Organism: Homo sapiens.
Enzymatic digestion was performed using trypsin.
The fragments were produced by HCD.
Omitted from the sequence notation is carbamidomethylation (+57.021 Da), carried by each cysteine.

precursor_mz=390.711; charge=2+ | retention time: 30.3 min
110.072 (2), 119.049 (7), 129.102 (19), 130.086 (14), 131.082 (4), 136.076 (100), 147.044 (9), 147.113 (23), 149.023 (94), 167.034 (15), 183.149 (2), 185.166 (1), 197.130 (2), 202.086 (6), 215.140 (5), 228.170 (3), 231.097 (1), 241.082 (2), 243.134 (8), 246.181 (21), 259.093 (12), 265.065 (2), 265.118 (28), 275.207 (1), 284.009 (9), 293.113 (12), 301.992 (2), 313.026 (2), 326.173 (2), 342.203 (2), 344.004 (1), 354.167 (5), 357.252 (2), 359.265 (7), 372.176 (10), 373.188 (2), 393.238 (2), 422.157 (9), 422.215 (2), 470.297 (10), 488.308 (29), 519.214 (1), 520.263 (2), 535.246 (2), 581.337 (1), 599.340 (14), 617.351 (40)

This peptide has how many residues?
Length: 6 residues.

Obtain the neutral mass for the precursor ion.
It is 779.407 Da, since (m/z − 1.00728) × 2 gives that value.

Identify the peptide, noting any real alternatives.
#1 YEEIVK: 0.99

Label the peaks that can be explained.
y1-H2O = 129.102; y1-NH3 = 130.086; Imm-Y = 136.076; y1 = 147.113; internal-EI-CO = 215.140; y2-H2O = 228.170; internal-EE-CO = 231.097; internal-EE-H2O = 241.082; internal-EI = 243.134; y2 = 246.181; internal-EE = 259.093; a2 = 265.118; b2 = 293.113; internal-EIV = 342.203; internal-EEI-H2O = 354.167; y3 = 359.265; internal-EEI = 372.176; b3 = 422.157; y4-H2O = 470.297; y4 = 488.308; y5-H2O = 599.340; y5 = 617.351

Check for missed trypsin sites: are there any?
No missed cleavages.

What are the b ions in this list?
b2 and b3.